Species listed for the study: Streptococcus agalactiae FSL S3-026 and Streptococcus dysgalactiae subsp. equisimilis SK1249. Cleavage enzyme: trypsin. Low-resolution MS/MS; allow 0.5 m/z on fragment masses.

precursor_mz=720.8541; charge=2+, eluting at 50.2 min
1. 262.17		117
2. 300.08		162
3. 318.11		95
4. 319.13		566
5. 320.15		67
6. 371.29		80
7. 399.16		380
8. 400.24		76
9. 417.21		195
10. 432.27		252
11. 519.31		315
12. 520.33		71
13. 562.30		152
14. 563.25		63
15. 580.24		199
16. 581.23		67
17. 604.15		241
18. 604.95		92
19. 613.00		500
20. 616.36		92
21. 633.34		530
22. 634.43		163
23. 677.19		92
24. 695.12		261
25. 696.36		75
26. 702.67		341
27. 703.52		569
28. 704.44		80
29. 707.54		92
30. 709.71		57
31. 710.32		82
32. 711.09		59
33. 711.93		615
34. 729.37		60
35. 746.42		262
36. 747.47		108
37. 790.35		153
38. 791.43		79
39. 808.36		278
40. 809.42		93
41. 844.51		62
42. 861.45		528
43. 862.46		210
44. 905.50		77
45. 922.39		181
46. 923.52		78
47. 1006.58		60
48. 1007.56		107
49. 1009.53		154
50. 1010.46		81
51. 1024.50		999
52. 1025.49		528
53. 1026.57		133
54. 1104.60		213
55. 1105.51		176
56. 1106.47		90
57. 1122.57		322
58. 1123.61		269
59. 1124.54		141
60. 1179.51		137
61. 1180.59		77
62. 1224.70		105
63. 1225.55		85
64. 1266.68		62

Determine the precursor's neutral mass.
Applying (m/z − 1.00728) × 2 yields 1439.694 Da.

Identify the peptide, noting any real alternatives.
- SETVYDLNSIGSR	near certain, 99%

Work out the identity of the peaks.
262.17 is y2 | 300.08 is b3-18 | 318.11 is b3 | 319.13 is y3 | 399.16 is b4-18 | 400.24 is b4-18 M+1 | 417.21 is b4 | 432.27 is y4 | 519.31 is y5 | 520.33 is y5 M+1 | 562.30 is b5-18 | 580.24 is b5 | 581.23 is b5 M+1 | 613.00 is y11^2 | 616.36 is y6-17 | 633.34 is y6 | 634.43 is y6 M+1 | 677.19 is b6-18 or y12^2 | 711.93 is precursor-18^2 | 729.37 is y7-17 | 746.42 is y7 | 747.47 is y7 M+1 | 790.35 is b7-18 | 791.43 is b7-18 M+1 | 808.36 is b7 | 809.42 is b7 M+1 | 844.51 is y8-17 | 861.45 is y8 | 862.46 is y8 M+1 | 905.50 is b8-17 | 922.39 is b8 | 923.52 is b8 M+1 | 1006.58 is y9-18 | 1007.56 is y9-17 | 1009.53 is b9 | 1010.46 is b9 M+1 | 1024.50 is y9 | 1025.49 is y9 M+1 | 1104.60 is b10-18 | 1122.57 is b10 | 1123.61 is y10 | 1124.54 is y10 M+1 | 1179.51 is b11 | 1180.59 is b11 M+1 | 1224.70 is y11 | 1225.55 is y11 M+1 | 1266.68 is b12